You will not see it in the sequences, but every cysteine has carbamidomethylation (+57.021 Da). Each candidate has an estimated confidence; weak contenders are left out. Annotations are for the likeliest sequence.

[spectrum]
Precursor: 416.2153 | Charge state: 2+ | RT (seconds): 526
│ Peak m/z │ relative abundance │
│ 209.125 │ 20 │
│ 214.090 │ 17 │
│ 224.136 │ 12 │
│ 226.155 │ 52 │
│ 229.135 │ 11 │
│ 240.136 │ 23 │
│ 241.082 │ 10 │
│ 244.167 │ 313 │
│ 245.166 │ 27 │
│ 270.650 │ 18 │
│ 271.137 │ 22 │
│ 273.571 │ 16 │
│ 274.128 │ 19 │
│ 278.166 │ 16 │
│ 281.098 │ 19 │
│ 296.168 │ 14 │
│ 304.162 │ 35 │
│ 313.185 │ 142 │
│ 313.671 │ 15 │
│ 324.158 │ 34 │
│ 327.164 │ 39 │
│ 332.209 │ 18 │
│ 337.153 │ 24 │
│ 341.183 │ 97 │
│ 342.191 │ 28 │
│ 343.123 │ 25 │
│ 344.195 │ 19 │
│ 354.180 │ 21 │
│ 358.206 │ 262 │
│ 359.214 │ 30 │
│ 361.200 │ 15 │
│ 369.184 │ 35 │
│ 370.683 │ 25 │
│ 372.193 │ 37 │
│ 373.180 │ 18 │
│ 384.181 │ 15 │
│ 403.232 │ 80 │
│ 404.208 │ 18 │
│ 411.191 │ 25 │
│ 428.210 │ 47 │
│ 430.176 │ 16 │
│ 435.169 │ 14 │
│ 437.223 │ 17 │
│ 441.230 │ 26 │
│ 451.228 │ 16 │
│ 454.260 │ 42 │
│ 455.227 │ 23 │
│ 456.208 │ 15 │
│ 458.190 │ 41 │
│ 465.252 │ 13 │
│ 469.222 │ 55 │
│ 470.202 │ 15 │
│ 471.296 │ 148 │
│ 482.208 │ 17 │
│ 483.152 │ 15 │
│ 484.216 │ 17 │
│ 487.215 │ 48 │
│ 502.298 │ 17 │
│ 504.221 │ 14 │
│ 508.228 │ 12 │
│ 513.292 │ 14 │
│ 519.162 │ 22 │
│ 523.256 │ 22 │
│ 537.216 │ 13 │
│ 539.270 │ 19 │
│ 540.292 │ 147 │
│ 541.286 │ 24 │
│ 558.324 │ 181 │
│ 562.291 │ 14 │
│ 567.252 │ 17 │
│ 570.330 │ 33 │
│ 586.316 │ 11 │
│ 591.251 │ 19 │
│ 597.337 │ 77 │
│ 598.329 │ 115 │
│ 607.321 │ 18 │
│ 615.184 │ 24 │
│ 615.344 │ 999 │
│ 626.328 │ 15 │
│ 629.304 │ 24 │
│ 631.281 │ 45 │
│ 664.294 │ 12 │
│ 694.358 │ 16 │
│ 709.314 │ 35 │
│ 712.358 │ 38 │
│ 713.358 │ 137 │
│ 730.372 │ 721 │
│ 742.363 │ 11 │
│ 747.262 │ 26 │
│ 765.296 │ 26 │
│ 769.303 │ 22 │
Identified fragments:
y(2)+ +PK: 244.167
y(3)+ +N: 358.206
y(4)+ +I: 471.296
y(5)+ +S: 558.324
y(6)+ +G: 615.344
y(7)+ +D: 730.372
y(2)-H2O+: 226.155
y(3)-NH3+: 341.183
y(4)-NH3+: 454.260
y(6)-H2O+: 597.337
y(6)-NH3+: 598.329
y(7)-H2O+: 712.358
y(7)-NH3+: 713.358
b(4)-H2O+: 343.123
b(5)-H2O+: 456.208
Best candidate: TDGSINPK
How sure: 99%
Intensity explained: 62%
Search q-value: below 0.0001

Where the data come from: The sample was obtained from Flavobacterium johnsoniae. Enzymatic digestion was performed using trypsin. Instrument used: timsTOF Pro.